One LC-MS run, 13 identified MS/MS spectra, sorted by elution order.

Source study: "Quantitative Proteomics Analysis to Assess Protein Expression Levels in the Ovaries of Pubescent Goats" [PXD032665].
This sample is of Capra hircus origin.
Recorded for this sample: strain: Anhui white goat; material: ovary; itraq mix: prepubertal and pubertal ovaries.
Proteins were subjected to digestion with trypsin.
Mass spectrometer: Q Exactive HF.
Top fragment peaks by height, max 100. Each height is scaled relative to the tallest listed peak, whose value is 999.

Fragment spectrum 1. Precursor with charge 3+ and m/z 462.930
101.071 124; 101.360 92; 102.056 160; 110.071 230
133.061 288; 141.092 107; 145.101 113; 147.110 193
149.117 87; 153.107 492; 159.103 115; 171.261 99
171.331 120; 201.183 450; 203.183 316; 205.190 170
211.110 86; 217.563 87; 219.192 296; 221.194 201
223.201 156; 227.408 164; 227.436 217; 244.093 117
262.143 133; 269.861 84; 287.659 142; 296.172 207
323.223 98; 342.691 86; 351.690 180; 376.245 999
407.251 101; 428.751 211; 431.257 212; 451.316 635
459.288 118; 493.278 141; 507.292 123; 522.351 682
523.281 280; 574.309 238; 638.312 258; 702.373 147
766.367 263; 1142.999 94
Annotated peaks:
mz,ion
451.32,y1 +K[+304.2054]
522.35,y2 +A
376.25,b1 +[+304.2054]-A
523.28,b2 +M[+15.9949]
638.31,b3 +D
766.37,b4 +Q
574.31,b3-CH4SO
101.07,immonium Q
Candidates:
1) [+304.2054]-AM[+15.9949]DQVAK[+304.2054] | high
Calculated monoisotopic mass: 1385.7798 Da; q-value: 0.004; Precursor neutral mass: 1385.768 Da

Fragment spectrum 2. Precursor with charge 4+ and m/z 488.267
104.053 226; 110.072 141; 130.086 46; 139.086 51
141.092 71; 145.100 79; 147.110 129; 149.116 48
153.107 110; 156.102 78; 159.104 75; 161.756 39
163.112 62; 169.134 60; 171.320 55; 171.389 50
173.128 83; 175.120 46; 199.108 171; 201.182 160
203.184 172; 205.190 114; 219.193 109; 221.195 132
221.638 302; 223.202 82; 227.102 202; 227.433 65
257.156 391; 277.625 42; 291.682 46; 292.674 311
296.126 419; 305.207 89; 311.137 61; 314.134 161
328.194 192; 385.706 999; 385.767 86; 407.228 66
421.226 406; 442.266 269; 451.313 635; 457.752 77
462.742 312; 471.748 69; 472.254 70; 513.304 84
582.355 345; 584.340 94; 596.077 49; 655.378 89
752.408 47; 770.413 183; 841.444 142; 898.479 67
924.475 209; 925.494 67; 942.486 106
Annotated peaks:
mz,ion
451.31,y1 +K[+304.2054]
582.36,y2 +M
291.68,y2^2
442.27,b1 +[+304.2054]-H
221.64,b1^2
513.30,b2 +A
257.16,b2^2
584.34,b3 +A
292.67,b3^2
655.38,b4 +A
328.19,b4^2
770.41,b5 +D
385.71,b5^2
841.44,b6 +A
421.23,b6^2
942.49,b7 +T
471.75,b7^2
924.48,b7-H2O
462.74,b7-H2O^2
199.11,internal TP
227.10,internal PE
314.13,internal PES
104.05,immonium M
110.07,immonium H
472.25,b7^2 13C
Candidates:
1) [+304.2054]-HAAADATPESLMK[+304.2054] | high
Calculated monoisotopic mass: 1949.0502 Da; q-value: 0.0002; Precursor neutral mass: 1949.039 Da

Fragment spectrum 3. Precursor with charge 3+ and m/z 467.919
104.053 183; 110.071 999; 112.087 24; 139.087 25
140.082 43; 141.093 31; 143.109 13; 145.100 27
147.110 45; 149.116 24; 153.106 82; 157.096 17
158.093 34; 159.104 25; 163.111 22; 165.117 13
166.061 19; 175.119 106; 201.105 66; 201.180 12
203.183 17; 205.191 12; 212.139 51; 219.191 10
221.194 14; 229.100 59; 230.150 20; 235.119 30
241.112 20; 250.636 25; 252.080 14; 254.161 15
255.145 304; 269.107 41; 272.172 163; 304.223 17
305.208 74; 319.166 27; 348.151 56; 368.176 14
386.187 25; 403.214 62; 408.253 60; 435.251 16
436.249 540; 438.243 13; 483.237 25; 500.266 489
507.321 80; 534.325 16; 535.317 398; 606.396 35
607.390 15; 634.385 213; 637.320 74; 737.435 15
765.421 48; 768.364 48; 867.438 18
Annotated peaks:
mz,ion
175.12,y1 +R
272.17,y2 +P
403.21,y3 +M
500.27,y4 +P
250.64,y4^2
637.32,y5 +H
319.17,y5^2
768.36,y6 +M
867.44,y7 +V
436.25,b1 +[+304.2054]-M
535.32,b2 +V
634.39,b3 +V
765.42,b4 +M
158.09,y1-NH3
254.16,y2-H2O
255.15,y2-NH3
386.19,y3-NH3
483.24,y4-NH3
408.25,a1
507.32,a2
606.40,a3
737.44,a4
201.11,internal PM-CO
229.10,internal PM
235.12,internal HP
241.11,internal MH-CO
269.11,internal MH
368.18,internal VMH
104.05,immonium M
110.07,immonium H
112.09,immonium R-NH3
Candidates:
1) [+304.2054]-MVVMHPMPR | high
Calculated monoisotopic mass: 1400.7398 Da; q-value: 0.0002; Precursor neutral mass: 1400.735 Da

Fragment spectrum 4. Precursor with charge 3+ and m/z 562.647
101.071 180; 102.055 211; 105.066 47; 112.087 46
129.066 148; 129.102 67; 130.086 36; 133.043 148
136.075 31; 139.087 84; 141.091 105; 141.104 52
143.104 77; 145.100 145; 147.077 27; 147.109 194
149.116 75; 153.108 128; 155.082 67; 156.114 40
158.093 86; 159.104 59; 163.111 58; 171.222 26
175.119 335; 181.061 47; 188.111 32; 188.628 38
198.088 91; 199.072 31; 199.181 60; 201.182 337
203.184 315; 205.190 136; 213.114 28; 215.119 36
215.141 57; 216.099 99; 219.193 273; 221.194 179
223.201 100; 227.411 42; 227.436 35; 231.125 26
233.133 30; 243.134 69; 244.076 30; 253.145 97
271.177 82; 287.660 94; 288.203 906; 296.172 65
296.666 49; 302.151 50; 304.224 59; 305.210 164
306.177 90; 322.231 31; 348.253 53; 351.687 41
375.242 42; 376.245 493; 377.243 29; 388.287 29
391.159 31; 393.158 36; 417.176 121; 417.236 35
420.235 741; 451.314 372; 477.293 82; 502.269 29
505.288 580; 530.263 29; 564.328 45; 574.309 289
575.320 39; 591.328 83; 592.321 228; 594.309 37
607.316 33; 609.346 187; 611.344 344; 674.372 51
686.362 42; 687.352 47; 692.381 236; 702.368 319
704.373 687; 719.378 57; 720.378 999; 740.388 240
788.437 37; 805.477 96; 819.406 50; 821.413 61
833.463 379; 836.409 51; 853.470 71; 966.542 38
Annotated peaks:
mz,ion
451.31,y1 +K[+304.2054]
611.34,y2 +C[+57.0215]
306.18,y2^2
740.39,y3 +E
853.47,y4 +L
966.54,y5 +L
591.33,y7^2 +SQ
376.25,b1 +[+304.2054]-A
505.29,b2 +E
592.32,b3 +S
720.38,b4 +Q
833.46,b5 +L
594.31,y2-NH3
574.31,b3-H2O
702.37,b4-H2O
348.25,a1
477.29,a2
564.33,a3
692.38,a4
101.07,immonium Q
102.06,immonium E
133.04,immonium C(cam)
305.21,whole tag
Candidates:
1) [+304.2054]-AESQLLEC[+57.0215]K[+304.2054] | high
Calculated monoisotopic mass: 1684.9279 Da; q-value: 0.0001; Precursor neutral mass: 1684.919 Da

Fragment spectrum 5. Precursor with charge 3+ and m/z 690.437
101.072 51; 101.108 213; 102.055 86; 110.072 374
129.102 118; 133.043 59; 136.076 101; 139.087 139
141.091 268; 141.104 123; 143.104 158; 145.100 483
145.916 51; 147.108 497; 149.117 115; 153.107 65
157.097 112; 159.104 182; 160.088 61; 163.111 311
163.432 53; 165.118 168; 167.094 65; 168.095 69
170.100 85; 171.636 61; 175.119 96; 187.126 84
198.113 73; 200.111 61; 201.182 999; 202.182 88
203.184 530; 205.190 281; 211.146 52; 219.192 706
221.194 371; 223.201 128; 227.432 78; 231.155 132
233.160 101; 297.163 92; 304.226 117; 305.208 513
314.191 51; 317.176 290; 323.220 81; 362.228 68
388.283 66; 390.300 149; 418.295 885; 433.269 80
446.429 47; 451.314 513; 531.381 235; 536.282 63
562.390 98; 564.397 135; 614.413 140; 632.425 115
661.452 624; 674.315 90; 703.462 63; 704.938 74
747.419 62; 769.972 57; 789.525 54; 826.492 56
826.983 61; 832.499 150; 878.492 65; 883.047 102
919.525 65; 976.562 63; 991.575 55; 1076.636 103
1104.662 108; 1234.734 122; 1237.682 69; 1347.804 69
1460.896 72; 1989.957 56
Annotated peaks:
mz,ion
451.31,y1 +K[+304.2054]
564.40,y2 +L
661.45,y3 +P
769.97,y9^2
418.30,b1 +[+304.2054]-I
531.38,b2 +I
632.43,b3 +T
703.46,b4 +A
832.50,b5 +E
919.53,b6 +S
976.56,b7 +G
704.94,b8^2 +K[+304.2054]
614.41,b3-H2O
390.30,a1
102.06,immonium E
Candidates:
1) [+304.2054]-IITAESGK[+304.2054]PLK[+304.2054] | high
Calculated monoisotopic mass: 2068.3024 Da; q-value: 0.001; Protein: Succinate-semialdehyde dehydrogenase (ALDH5A1, A0A452FEB8); Precursor neutral mass: 2068.289 Da

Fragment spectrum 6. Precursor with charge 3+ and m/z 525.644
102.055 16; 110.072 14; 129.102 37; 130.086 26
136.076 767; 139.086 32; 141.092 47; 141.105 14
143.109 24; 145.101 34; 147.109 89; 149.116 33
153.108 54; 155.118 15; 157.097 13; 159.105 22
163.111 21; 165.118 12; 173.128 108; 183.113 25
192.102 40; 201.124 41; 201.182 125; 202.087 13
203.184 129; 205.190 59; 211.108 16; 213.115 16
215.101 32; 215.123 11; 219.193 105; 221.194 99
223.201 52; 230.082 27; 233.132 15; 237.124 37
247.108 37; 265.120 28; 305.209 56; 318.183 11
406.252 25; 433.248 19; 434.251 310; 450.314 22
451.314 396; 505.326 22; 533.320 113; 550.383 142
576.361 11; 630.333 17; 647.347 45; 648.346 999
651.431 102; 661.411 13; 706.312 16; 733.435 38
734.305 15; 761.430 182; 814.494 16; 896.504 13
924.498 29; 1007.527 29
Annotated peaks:
mz,ion
451.31,y1 +K[+304.2054]
550.38,y2 +V
651.43,y3 +T
814.49,y4 +Y
434.25,b1 +[+304.2054]-E
533.32,b2 +V
648.35,b3 +D
761.43,b4 +I
924.50,b5 +Y
630.33,b3-H2O
1007.53,b6-H2O
505.33,a2
733.44,a4
896.50,a5
173.13,internal TV-CO
183.11,internal TV-H2O
201.12,internal TV
215.10,internal VD
102.06,immonium E
136.08,immonium Y
305.21,whole tag
Candidates:
1) [+304.2054]-EVDIYTVK[+304.2054] | high
Calculated monoisotopic mass: 1573.9177 Da; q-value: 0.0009; Precursor neutral mass: 1573.910 Da

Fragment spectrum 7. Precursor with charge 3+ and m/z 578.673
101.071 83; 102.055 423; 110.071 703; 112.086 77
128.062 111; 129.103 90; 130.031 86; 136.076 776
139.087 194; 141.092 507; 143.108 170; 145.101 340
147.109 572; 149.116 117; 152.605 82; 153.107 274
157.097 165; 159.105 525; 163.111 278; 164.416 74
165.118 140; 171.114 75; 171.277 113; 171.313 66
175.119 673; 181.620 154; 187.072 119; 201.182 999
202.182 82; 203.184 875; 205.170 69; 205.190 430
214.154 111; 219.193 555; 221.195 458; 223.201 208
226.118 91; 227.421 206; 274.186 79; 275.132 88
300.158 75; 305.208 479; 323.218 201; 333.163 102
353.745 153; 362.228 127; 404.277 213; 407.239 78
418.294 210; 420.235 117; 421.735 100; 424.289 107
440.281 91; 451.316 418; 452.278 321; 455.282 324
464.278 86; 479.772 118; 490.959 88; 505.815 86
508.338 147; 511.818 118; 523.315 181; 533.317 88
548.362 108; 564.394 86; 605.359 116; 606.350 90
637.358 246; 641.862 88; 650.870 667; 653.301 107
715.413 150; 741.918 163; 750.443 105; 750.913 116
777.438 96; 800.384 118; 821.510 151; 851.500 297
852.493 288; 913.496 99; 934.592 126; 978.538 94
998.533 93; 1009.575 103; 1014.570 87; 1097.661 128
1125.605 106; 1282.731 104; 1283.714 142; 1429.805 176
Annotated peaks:
mz,ion
175.12,y1 +R
274.19,y2 +V
353.75,y3^2 +K[+304.2054]
821.51,y4 +D
934.59,y5 +I
1097.66,y6 +Y
606.35,y7^2 +N
1282.73,y8 +A
452.28,b1 +[+304.2054]-F
523.32,b2 +A
637.36,b3 +N
913.50,b5 +YI
112.09,immonium R-NH3
136.08,immonium Y
Candidates:
1) [+304.2054]-FANYIDK[+304.2054]VR | high
Calculated monoisotopic mass: 1733.0086 Da; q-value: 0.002; Protein: Vimentin (VIM, A0A8C2RW95); Precursor neutral mass: 1732.997 Da

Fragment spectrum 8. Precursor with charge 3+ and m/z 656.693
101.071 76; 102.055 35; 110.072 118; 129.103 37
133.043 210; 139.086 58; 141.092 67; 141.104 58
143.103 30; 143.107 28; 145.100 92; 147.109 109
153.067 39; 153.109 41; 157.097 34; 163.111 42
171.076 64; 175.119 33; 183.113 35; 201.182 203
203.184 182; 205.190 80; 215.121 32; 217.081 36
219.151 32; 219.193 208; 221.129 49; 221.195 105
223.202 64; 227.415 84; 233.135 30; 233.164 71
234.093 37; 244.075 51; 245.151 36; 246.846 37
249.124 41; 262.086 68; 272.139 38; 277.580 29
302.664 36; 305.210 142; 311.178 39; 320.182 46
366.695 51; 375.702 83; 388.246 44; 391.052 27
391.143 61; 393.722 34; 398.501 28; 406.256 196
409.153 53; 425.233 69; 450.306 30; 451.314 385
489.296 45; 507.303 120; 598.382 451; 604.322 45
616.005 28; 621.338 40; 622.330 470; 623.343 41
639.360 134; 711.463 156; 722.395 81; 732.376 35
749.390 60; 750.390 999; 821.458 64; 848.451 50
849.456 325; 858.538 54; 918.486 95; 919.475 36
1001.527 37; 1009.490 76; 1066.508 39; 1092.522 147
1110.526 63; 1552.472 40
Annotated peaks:
mz,ion
451.31,y1 +K[+304.2054]
598.38,y2 +F
711.46,y3 +L
858.54,y4 +F
406.26,b1 +[+304.2054]-T
507.30,b2 +T
622.33,b3 +D
750.39,b4 +Q
849.46,b5 +V
1009.49,b6 +C[+57.0215]
1110.53,b7 +T
489.30,b2-H2O
604.32,b3-H2O
732.38,b4-H2O
1092.52,b7-H2O
722.40,a4
821.46,a5
217.08,internal TD
391.14,internal C[+57.0215]TF-H2O
409.15,internal C[+57.0215]TF
101.07,immonium Q
133.04,immonium C(cam)
305.21,whole tag
Candidates:
1) [+304.2054]-TTDQVC[+57.0215]TFLFK[+304.2054] | high
Calculated monoisotopic mass: 1967.0648 Da; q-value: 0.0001; Protein: Ring finger protein 113A (RNF113A, A0A452F6M5); Precursor neutral mass: 1967.057 Da

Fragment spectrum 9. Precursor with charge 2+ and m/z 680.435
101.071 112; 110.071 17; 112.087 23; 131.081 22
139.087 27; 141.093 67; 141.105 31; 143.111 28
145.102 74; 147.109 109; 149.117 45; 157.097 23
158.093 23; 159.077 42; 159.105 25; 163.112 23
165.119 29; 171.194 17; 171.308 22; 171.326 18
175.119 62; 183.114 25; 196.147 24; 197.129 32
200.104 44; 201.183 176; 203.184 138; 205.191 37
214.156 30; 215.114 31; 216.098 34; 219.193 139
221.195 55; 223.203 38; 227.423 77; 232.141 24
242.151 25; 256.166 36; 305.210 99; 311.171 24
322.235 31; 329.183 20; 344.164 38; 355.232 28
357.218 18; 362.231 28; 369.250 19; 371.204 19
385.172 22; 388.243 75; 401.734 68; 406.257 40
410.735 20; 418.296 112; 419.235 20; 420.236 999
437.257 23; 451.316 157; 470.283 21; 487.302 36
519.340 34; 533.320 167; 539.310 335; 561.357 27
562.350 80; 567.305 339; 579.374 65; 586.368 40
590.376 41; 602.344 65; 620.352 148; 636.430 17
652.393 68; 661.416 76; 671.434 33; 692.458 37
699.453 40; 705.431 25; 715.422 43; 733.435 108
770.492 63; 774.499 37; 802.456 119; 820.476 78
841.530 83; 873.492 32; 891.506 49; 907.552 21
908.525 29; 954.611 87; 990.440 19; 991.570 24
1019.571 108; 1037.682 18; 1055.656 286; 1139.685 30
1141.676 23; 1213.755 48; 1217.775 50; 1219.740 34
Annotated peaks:
mz,ion
175.12,y1 +R
232.14,y2 +G
487.30,y5 +VGV
586.37,y6 +V
699.45,y7 +I
770.49,y8 +A
841.53,y9 +A
954.61,y10 +L
406.26,b1 +[+304.2054]-T
519.34,b2 +L
590.38,b3 +A
661.42,b4 +A
774.50,b5 +I
158.09,y1-NH3
215.11,y2-NH3
371.20,y4-NH3
671.43,parent-H2O^2
112.09,immonium R-NH3
Candidates:
1) [+304.2054]-TLAAIVVGVGR | fairly high
Calculated monoisotopic mass: 1358.8552 Da; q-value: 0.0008; Precursor neutral mass: 1358.855 Da
Probable second peptide in the scan: [+304.2054]-IDSLSAQLSQLQK[+304.2054] (3+, m/z 680.40): y1 451.32, y2 579.37, y3 692.46, b5 820.48, b6 891.51, y5 907.55, b7 1019.57, y8 1219.74

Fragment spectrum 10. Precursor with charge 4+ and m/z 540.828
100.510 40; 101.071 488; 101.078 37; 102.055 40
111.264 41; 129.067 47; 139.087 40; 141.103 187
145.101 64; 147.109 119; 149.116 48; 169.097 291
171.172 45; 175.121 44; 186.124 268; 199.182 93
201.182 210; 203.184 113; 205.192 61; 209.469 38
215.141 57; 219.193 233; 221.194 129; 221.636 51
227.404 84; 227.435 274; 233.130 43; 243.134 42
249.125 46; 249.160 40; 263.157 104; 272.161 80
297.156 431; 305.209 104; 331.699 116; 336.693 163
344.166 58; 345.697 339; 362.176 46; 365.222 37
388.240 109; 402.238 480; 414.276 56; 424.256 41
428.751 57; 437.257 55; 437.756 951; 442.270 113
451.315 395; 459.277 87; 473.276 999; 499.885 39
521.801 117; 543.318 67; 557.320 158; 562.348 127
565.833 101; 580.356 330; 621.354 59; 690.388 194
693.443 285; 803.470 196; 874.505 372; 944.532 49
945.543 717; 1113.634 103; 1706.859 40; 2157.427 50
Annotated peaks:
mz,ion
451.32,y1 +K[+304.2054]
580.36,y2 +E
693.44,y3 +L
442.27,b1 +[+304.2054]-H
221.64,b1^2
543.32,b2 +T
272.16,b2^2
690.39,b3 +F
345.70,b3^2
803.47,b4 +L
402.24,b4^2
874.51,b5 +A
437.76,b5^2
945.54,b6 +A
473.28,b6^2
521.80,b7^2 +P
1113.63,b8 +A
557.32,b8^2
621.35,b9^2 +Q
562.35,y2-H2O
263.16,b2-H2O^2
336.69,b3-H2O^2
428.75,b5-H2O^2
414.28,a1
141.10,internal AP-CO
169.10,internal AP
243.13,internal LE
249.13,internal TF
297.16,internal PAQ
101.07,immonium Q
102.06,immonium E
Candidates:
1) [+304.2054]-HTFLAAPAQLLLEK[+304.2054] | high
Calculated monoisotopic mass: 2159.2928 Da; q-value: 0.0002; Protein: Growth regulating estrogen receptor binding 1 (GREB1, A0A452F1R9); Precursor neutral mass: 2159.283 Da

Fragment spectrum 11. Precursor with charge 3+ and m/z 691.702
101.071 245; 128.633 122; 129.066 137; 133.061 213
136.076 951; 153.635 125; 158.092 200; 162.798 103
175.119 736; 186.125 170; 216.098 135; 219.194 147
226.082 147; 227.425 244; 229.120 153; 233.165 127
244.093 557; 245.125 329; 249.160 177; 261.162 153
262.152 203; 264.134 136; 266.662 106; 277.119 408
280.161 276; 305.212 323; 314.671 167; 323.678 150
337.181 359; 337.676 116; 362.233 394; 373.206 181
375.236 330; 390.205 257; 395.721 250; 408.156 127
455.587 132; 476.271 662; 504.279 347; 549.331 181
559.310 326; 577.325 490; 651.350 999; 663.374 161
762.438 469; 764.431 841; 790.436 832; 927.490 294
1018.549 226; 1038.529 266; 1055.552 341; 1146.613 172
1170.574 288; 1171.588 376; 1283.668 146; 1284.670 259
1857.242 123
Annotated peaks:
mz,ion
175.12,y1 +R
262.15,y2 +S
375.24,y3 +L
504.28,y4 +E
651.35,y5 +F
764.43,y6 +I
927.49,y7 +Y
1055.55,y8 +Q
1170.57,y9 +D
1283.67,y10 +L
362.23,b1 +[+304.2054]-G
476.27,b2 +N
577.33,b3 +T
790.44,b5 +NV
1018.55,b7 +LD
1146.61,b8 +Q
158.09,y1-NH3
245.13,y2-NH3
1038.53,y8-NH3
559.31,b3-H2O
549.33,a3
762.44,a5
216.10,internal NT
229.12,internal LD
233.17,internal IF-CO
244.09,internal DQ
261.16,internal IF
277.12,internal FE
390.21,internal IFE
101.07,immonium Q
136.08,immonium Y
305.21,whole tag
Candidates:
1) [+304.2054]-GNTNVLDQYIFELSR | high
Calculated monoisotopic mass: 2072.0845 Da; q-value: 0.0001; Protein: Vitamin D-binding protein (GC, A0A8C2RP84); Precursor neutral mass: 2072.084 Da

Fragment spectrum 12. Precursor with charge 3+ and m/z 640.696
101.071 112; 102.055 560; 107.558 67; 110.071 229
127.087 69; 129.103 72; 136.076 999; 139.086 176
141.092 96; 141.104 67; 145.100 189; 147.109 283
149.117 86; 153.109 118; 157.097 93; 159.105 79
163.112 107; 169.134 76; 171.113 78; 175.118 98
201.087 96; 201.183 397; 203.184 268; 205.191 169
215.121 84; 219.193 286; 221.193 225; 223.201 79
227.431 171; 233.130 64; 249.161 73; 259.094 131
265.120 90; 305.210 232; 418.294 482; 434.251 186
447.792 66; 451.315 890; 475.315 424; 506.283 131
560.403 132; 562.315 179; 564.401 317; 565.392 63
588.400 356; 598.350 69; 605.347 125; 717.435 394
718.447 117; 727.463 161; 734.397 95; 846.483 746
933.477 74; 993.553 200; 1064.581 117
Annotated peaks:
mz,ion
451.32,y1 +K[+304.2054]
564.40,y2 +L
727.46,y3 +Y
418.29,b1 +[+304.2054]-I
475.32,b2 +G
588.40,b3 +I
717.44,b4 +E
846.48,b5 +E
993.55,b6 +F
1064.58,b7 +A
560.40,a3
171.11,internal GI
201.09,internal AE
259.09,internal EE
102.06,immonium E
136.08,immonium Y
305.21,whole tag
Candidates:
1) [+304.2054]-IGIEEFAEYLK[+304.2054] | high
Calculated monoisotopic mass: 1919.0865 Da; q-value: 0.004; Precursor neutral mass: 1919.066 Da

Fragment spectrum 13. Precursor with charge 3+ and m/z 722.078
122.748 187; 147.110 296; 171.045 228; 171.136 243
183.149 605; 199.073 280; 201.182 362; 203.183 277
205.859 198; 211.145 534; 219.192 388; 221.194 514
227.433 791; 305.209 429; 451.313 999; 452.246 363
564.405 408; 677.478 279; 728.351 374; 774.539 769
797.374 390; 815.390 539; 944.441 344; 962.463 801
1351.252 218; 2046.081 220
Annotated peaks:
mz,ion
451.31,y1 +K[+304.2054]
564.41,y2 +L
677.48,y3 +L
774.54,y4 +P
452.25,b1 +[+304.2054]-M[+15.9949]
728.35,b3 +FE
815.39,b4 +S
962.46,b5 +F
797.37,b4-H2O
944.44,b5-H2O
183.15,internal PL-CO
211.15,internal PL
305.21,whole tag
Candidates:
1) [+304.2054]-M[+15.9949]FESFIESVPLLK[+304.2054] | high
Calculated monoisotopic mass: 2163.2111 Da; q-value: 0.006; Precursor neutral mass: 2163.212 Da